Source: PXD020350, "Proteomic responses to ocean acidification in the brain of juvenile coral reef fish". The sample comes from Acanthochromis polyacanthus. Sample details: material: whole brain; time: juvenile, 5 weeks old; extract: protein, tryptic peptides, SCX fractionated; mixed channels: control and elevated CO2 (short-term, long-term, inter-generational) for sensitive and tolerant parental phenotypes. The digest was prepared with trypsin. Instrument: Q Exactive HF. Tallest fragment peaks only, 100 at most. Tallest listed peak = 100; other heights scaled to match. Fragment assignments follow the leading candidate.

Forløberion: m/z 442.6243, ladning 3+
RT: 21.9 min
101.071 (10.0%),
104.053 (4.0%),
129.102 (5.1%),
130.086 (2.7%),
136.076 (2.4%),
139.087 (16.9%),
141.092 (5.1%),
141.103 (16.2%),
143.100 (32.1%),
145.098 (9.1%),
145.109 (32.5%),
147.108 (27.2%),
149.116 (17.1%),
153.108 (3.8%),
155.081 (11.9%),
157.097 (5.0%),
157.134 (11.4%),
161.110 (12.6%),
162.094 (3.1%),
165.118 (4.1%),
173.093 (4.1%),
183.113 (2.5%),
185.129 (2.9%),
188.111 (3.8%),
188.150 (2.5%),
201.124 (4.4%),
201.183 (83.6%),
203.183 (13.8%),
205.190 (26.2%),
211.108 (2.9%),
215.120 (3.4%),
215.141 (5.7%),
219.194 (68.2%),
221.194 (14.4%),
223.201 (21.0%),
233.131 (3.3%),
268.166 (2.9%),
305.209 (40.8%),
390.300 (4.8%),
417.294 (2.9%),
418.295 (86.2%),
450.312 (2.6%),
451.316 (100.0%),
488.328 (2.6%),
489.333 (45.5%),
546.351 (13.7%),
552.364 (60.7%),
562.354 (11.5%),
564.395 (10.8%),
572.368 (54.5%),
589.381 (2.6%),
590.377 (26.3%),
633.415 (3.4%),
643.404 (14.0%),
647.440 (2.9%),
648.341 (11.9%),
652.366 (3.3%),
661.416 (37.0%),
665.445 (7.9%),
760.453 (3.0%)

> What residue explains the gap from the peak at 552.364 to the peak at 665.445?
The gap is 113.081, which matches leucine or isoleucine (L/I), residue mass 113.084.

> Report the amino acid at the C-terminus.
Lysine, written K.

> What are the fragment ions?
451.316 [y1 +K[iTRAQ8plex]] | 552.364 [y2 +T] | 665.445 [y3 +L] | 418.295 [b1 +[iTRAQ8plex]-L] | 489.333 [b2 +A] | 590.377 [b3 +T] | 661.416 [b4 +A] | 647.440 [y3-18] | 572.368 [b3-18] | 643.404 [b4-18] | 390.300 [a1] | 145.098 [internal AT-28] | 155.081 [internal AT-18] | 157.134 [internal AL-28] | 173.093 [internal AT] | 185.129 [internal AL] | 305.209 [cleaved tag]

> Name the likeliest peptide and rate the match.
1) [iTRAQ8plex]-LATALTK[iTRAQ8plex] - 0.99

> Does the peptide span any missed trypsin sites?
The peptide contains none.

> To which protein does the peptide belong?
Tropomyosin alpha-1 chain-like (A0A3Q1G3G5), residues 178 to 184; the same sequence is also encoded elsewhere (other genes: 8).

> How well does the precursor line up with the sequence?
The calculated m/z equals 442.6253; accordingly, the error equals -2.2 ppm.